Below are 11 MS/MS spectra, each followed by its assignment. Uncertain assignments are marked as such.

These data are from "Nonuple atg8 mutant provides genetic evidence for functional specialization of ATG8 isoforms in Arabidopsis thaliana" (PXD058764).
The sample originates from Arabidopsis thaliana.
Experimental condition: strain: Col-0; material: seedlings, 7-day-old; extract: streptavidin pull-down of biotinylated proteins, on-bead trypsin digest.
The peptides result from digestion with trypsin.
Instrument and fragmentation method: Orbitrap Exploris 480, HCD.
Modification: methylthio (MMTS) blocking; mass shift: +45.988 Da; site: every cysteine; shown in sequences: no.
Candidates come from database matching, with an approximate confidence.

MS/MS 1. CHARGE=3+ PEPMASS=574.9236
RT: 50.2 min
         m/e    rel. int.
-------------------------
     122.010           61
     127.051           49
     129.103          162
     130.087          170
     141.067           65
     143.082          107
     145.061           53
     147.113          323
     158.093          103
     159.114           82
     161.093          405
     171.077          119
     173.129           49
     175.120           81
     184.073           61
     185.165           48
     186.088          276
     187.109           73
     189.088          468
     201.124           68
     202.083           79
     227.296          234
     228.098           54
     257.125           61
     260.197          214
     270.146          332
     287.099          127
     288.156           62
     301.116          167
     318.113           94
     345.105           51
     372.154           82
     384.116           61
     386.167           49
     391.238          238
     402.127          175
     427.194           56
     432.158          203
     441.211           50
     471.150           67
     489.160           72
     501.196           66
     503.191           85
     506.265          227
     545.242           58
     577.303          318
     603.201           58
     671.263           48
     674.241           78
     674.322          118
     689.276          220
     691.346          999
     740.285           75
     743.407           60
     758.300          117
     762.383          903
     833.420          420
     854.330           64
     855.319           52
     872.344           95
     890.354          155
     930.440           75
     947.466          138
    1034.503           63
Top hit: TSVGGGDDSNAANADMIK
Probability correct: 99%
Fragment assignments: [(129.10, "y1-18"), (130.09, "y1-17"), (143.08, "AA internal"), (147.11, "y1"), (158.09, "NA-28 internal"), (159.11, "SV-28 internal"), (161.09, "a2"), (171.08, "b2-18"), (184.07, "SN-18 internal"), (186.09, "NA internal"), (187.11, "SV internal"), (189.09, "b2"), (202.08, "SN internal"), (257.13, "NAA internal"), (260.20, "y2"), (270.15, "b3-18"), (287.10, "GGGD internal"), (288.16, "b3"), (301.12, "NAD internal"), (318.11, "ADM internal"), (345.11, "GGDD internal"), (372.15, "ANAD internal"), (391.24, "y3"), (432.16, "NADM internal"), (441.21, "b6-18"), (506.27, "y4"), (577.30, "y5"), (671.26, "b8-18"), (674.32, "y6-17"), (689.28, "b8"), (691.35, "y6"), (758.30, "b9-18"), (762.38, "y7"), (833.42, "y8"), (872.34, "b10-18"), (890.35, "b10"), (930.44, "y9-17"), (947.47, "y9"), (1034.50, "y10")]

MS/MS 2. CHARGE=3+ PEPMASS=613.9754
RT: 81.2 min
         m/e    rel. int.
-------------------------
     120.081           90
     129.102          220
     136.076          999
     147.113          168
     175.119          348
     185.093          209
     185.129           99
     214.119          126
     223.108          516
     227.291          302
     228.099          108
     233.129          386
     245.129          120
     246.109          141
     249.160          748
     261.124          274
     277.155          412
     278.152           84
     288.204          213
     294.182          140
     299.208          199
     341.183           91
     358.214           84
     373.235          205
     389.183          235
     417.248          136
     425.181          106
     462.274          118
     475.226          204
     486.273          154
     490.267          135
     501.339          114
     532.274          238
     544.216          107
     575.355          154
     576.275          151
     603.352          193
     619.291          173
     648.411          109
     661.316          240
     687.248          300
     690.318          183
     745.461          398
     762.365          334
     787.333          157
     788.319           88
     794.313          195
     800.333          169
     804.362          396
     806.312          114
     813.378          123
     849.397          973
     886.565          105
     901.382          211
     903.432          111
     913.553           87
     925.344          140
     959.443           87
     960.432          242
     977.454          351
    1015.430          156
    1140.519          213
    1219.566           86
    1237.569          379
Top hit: LYVGGIPYQSTEDEIR
Probability correct: 99%
Fragment assignments: [(136.08, "imm(Y)"), (175.12, "y1"), (214.12, "VGG internal"), (233.13, "PY-28 internal"), (249.16, "a2"), (261.12, "PY internal"), (277.16, "b2"), (288.20, "y2"), (358.21, "b3-18"), (389.18, "PYQ internal"), (417.25, "y3"), (462.27, "a5"), (490.27, "b5"), (532.27, "y4"), (575.36, "a6"), (603.35, "b6"), (619.29, "y10(2+)"), (661.32, "y5"), (762.37, "y6"), (849.40, "y7"), (959.44, "y8-18"), (960.43, "y8-17"), (977.45, "y8"), (1140.52, "y9"), (1219.57, "y10-18"), (1237.57, "y10")]

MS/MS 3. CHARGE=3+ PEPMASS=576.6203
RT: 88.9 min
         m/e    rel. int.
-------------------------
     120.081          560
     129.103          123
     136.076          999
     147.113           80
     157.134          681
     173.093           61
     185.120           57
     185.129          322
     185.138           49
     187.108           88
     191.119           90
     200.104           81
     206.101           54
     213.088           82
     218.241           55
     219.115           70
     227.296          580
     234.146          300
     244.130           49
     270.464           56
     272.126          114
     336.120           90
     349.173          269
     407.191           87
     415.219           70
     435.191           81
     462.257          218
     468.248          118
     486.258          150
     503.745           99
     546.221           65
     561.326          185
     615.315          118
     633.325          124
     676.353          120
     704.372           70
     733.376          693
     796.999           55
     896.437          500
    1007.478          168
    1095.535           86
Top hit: ALETAFAQYGDVIDSK
Probability correct: 99%
Fragment assignments: [(120.08, "imm(F)"), (129.10, "y1-18"), (136.08, "imm(Y)"), (147.11, "y1"), (157.13, "a2"), (173.09, "TA internal"), (185.13, "b2"), (191.12, "AF-28 internal"), (200.10, "AQ internal"), (219.12, "AF internal"), (234.15, "y2"), (272.13, "GDV internal"), (336.12, "YGD internal"), (349.17, "y3"), (415.22, "b4"), (435.19, "YGDV internal"), (462.26, "y4"), (468.25, "b5-18"), (486.26, "b5"), (503.75, "y9-18(2+)"), (561.33, "y5"), (615.32, "b6-18"), (633.33, "b6"), (676.35, "y6"), (733.38, "y7"), (896.44, "y8"), (1007.48, "y9-17"), (1095.54, "y10")]

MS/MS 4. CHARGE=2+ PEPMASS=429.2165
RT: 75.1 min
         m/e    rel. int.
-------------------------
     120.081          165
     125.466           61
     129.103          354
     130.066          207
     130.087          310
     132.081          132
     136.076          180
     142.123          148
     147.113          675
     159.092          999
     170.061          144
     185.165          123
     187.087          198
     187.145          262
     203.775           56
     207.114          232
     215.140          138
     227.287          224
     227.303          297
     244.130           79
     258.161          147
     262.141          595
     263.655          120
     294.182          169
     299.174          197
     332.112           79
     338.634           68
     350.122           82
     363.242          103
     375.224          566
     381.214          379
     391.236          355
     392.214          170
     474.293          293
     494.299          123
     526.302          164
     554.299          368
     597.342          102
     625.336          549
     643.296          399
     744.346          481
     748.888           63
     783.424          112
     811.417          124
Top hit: LTCISFK
Probability correct: 50%
Other contenders: ITCLSFK (50%)
Fragment assignments, assuming the first: [(120.08, "imm(F)"), (129.10, "y1-18"), (130.09, "y1-17"), (147.11, "y1"), (187.15, "a2"), (215.14, "b2"), (294.18, "y2"), (332.11, "CIS-18 internal"), (350.12, "CIS internal"), (381.21, "y3"), (494.30, "y4"), (643.30, "y5"), (744.35, "y6")]

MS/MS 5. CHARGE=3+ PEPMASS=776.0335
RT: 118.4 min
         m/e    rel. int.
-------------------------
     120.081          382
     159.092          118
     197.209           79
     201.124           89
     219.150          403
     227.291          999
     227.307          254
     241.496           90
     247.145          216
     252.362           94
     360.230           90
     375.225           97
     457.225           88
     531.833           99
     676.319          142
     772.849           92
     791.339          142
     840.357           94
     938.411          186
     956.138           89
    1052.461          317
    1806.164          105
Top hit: FVIIDDGWQSINFDGDELDK
Probability correct: 90%
Fragment assignments: [(120.08, "imm(F)"), (159.09, "imm(W)"), (201.12, "SI internal"), (219.15, "a2"), (247.15, "b2"), (360.23, "b3"), (375.23, "y3"), (676.32, "y6"), (791.34, "y7"), (938.41, "y8"), (1052.46, "y9")]

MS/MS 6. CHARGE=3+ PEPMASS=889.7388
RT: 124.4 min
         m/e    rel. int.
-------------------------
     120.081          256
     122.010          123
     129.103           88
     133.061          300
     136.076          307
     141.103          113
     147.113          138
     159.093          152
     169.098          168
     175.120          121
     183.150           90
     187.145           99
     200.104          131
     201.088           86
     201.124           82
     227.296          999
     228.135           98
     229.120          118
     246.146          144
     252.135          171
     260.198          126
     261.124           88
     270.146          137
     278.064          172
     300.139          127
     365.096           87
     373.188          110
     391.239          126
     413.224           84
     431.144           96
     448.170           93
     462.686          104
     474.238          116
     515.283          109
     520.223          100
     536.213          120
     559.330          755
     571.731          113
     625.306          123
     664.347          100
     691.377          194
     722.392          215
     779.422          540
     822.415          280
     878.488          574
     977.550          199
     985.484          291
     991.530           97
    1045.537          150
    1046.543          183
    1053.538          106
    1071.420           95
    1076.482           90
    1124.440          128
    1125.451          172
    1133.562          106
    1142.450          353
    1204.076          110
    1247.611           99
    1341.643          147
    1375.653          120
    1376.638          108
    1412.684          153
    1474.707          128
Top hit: QACVYTTEEAIASCQVVGYPAMIK
Probability correct: 99%
Fragment assignments: [(129.10, "y1-18"), (136.08, "imm(Y)"), (147.11, "y1"), (200.10, "b2"), (260.20, "y2"), (300.14, "PAM internal"), (365.10, "SCQ internal"), (391.24, "y3"), (413.22, "PAMI internal"), (431.14, "b4-17"), (448.17, "b4"), (559.33, "y5"), (722.39, "y6"), (779.42, "y7"), (878.49, "y8"), (977.55, "y9"), (1071.42, "b9"), (1124.44, "b10-18"), (1125.45, "b10-18 isotope"), (1142.45, "b10"), (1341.64, "y12"), (1412.68, "y13")]

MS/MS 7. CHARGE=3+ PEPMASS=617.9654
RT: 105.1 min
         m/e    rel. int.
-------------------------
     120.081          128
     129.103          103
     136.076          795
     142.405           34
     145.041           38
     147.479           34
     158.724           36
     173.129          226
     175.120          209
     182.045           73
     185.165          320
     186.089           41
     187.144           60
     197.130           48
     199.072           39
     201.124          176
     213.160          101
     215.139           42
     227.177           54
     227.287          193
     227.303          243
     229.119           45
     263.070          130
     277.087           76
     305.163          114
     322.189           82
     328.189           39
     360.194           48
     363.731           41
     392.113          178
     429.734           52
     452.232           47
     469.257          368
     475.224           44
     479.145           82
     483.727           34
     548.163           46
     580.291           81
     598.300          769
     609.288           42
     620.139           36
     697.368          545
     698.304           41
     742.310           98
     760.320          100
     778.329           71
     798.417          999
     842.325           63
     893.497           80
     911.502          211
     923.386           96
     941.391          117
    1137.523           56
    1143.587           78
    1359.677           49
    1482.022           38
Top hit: LVDM[Oxidation]ESSYLTVEFFR
Probability correct: 99%
Fragment assignments: [(120.08, "imm(F)"), (136.08, "imm(Y)"), (173.13, "TV-28 internal"), (175.12, "y1"), (185.17, "a2"), (187.14, "LT-28 internal"), (197.13, "LT-18 internal"), (201.12, "TV internal"), (213.16, "b2"), (215.14, "LT internal"), (229.12, "VE internal"), (263.07, "DM[Oxidation] internal"), (277.09, "M[Oxidation]E internal"), (305.16, "y2-17"), (322.19, "y2"), (328.19, "b3"), (392.11, "DM[Oxidation]E internal"), (452.23, "y3-17"), (469.26, "y3"), (475.22, "b4"), (479.15, "DM[Oxidation]ES internal"), (580.29, "y4-18"), (598.30, "y4"), (697.37, "y5"), (760.32, "b7-18"), (778.33, "b7"), (798.42, "y6"), (893.50, "y7-18"), (911.50, "y7"), (923.39, "b8-18"), (941.39, "b8"), (1137.52, "b10-18"), (1143.59, "y9-18")]

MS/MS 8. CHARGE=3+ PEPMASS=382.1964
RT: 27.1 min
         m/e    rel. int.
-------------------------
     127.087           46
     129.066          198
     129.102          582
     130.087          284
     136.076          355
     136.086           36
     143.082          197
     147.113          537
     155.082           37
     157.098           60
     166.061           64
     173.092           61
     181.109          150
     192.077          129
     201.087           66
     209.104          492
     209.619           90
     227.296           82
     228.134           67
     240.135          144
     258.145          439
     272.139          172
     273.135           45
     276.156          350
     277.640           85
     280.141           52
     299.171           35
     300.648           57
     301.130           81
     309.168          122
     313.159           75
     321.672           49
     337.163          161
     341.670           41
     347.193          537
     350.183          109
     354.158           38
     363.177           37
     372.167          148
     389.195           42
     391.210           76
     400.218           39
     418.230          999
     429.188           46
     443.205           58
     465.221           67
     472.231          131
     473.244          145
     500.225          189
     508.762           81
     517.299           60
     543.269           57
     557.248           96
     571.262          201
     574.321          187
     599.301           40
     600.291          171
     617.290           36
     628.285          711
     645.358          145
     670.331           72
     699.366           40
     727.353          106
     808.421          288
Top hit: GAAHYAGVAAEK
Probability correct: 99%
Fragment assignments: [(129.07, "b2"), (129.10, "y1-18"), (130.09, "y1-17"), (136.08, "imm(Y)"), (143.08, "AA internal"), (147.11, "y1"), (157.10, "GV internal"), (173.09, "AE-28 internal"), (181.11, "AH-28 internal"), (201.09, "AE internal"), (209.10, "AH internal"), (209.62, "y4(2+)"), (228.13, "AGV internal"), (258.15, "y2-18"), (273.14, "HY-28 internal"), (276.16, "y2"), (280.14, "AAH internal"), (299.17, "AGVA internal"), (301.13, "HY internal"), (309.17, "a4"), (337.16, "b4"), (347.19, "y3"), (372.17, "AHY internal"), (400.22, "y4-18"), (418.23, "y4"), (429.19, "HYAG internal"), (443.21, "AAHY internal"), (472.23, "a5"), (473.24, "y9(2+)"), (500.23, "b5"), (508.76, "y10(2+)"), (517.30, "y5"), (543.27, "a6"), (571.26, "b6"), (574.32, "y6"), (600.29, "a7"), (628.29, "b7"), (645.36, "y7"), (727.35, "b8"), (808.42, "y8")]

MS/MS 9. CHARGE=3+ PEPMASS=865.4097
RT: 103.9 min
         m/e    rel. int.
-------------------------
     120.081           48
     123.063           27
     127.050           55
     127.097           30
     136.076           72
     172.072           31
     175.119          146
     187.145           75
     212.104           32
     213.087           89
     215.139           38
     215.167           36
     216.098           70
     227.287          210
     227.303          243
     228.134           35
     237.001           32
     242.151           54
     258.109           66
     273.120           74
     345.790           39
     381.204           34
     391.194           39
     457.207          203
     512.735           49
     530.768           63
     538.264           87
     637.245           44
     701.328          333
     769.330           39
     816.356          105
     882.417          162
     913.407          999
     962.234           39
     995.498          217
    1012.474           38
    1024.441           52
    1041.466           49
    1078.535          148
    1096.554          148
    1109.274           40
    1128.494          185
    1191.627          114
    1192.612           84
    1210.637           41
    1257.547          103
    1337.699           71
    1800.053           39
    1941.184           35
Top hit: GNTMIDHLLTLQESQPDYFTDR
Probability correct: 99%
Fragment assignments: [(120.08, "imm(F)"), (136.08, "imm(Y)"), (172.07, "b2"), (175.12, "y1"), (187.15, "LT-28 internal"), (213.09, "PD internal"), (215.14, "LT internal"), (216.10, "NT internal"), (242.15, "LQ internal"), (258.11, "QE internal"), (273.12, "b3"), (391.19, "y3"), (457.21, "y7(2+)"), (538.26, "y4"), (701.33, "y5"), (769.33, "b7"), (816.36, "y6"), (882.42, "b8"), (913.41, "y7"), (995.50, "b9"), (1024.44, "y8-17"), (1041.47, "y8"), (1078.54, "b10-18"), (1096.55, "b10"), (1128.49, "y9"), (1191.63, "b11-18"), (1192.61, "b11-17"), (1257.55, "y10"), (1337.70, "b12")]

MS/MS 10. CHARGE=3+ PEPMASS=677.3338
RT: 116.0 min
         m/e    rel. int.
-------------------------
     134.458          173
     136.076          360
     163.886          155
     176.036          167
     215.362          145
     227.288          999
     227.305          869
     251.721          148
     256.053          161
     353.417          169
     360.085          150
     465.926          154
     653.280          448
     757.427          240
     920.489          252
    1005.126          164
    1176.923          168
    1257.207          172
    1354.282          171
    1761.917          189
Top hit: KIGSNVSAYINMVCDTLR
Probability correct: 60%
Fragment assignments: [(136.08, "imm(Y)"), (653.28, "y5"), (757.43, "b8"), (920.49, "b9")]

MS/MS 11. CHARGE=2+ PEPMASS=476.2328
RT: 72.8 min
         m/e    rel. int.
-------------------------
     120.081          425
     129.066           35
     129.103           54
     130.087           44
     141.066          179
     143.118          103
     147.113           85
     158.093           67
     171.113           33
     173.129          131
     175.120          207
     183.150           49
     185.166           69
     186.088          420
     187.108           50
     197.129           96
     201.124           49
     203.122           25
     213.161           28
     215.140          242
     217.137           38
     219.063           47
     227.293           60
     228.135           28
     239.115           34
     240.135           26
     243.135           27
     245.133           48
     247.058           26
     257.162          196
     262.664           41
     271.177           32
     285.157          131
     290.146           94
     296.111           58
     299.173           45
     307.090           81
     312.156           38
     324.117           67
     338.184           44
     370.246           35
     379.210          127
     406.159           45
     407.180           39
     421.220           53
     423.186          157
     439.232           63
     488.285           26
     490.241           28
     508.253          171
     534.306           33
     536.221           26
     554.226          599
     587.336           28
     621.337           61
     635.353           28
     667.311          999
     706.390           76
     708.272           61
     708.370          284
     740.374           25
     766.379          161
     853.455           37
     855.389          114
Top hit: GGAVLMVCR
Probability correct: 99%
Fragment assignments: [(129.07, "GA internal"), (143.12, "AV-28 internal"), (158.09, "a3"), (171.11, "AV internal"), (175.12, "y1"), (185.17, "VL-28 internal"), (186.09, "b3"), (213.16, "VL internal"), (217.14, "LM-28 internal"), (228.14, "GAV internal"), (245.13, "LM internal"), (257.16, "a4"), (285.16, "b4"), (307.09, "y2-17"), (324.12, "y2"), (406.16, "y3-17"), (423.19, "y3"), (554.23, "y4"), (667.31, "y5"), (766.38, "y6")]